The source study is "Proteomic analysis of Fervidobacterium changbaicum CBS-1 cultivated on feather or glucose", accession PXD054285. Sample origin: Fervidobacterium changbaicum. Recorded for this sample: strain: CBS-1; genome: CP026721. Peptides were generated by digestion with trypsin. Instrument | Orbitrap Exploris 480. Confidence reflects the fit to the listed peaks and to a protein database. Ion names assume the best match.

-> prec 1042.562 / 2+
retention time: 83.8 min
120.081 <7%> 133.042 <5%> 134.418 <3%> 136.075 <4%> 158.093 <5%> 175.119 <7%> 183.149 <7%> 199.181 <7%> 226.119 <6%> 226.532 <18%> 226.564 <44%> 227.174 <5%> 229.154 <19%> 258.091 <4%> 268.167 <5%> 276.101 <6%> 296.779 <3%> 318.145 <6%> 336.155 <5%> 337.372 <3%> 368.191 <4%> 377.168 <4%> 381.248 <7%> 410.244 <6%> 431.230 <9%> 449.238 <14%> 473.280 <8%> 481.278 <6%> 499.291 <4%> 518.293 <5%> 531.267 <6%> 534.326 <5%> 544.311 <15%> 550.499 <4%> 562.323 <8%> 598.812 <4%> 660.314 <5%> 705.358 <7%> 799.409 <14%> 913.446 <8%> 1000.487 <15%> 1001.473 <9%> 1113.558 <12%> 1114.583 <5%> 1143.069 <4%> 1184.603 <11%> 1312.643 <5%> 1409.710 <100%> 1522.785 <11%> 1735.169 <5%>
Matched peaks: 136.075 (immonium Y) | 158.093 (y1-NH3) | 175.119 (y1) | 199.181 (a2) | 226.119 (internal-PQ) | 227.174 (b2) | 318.145 (internal-ATY-H2O) | 336.155 (internal-ATY) | 381.248 (b4-H2O) | 449.238 (internal-IATY) | 473.280 (y4) | 534.326 (a5) | 544.311 (b5-H2O) | 562.323 (b5) | 705.358 (y13²⁺) | 799.409 (y7) | 913.446 (y8) | 1000.487 (y9) | 1113.558 (y10) | 1184.603 (y11) | 1312.643 (y12) | 1409.710 (y13) | 1522.785 (y14)
Proposed sequence: LIATYLPQALSNPNDLNAR [secure]
Molecular formula: C92H150N26O29 | Calculated monoisotopic mass: 2083.1062 Da | Bond coverage: 11 of 18 | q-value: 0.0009 | Species: Fervidobacterium changbaicum | Measured neutral mass: 2083.109 Da